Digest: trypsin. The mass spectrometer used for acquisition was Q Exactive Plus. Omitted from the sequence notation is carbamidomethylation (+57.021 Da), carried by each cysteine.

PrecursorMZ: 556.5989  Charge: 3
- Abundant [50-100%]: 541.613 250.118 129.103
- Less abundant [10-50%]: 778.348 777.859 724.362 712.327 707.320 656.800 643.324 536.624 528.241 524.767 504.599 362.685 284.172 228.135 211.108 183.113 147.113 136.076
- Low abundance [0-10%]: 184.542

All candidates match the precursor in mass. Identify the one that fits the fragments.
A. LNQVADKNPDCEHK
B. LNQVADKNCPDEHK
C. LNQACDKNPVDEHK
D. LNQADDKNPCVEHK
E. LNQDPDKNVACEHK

Candidate C. Per candidate, the matched b and y ions number 5 for A, 6 for B, 8 for C, 5 for D and 5 for E.

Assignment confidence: secure
Fragment ions:
147.113	y1
284.172	y2
528.241	y4
724.362	y6
362.685	y6(2+)
656.800	y11(2+)
777.859	y13(2+)
228.135	b2
129.103	y1-H2O
211.108	b2-NH3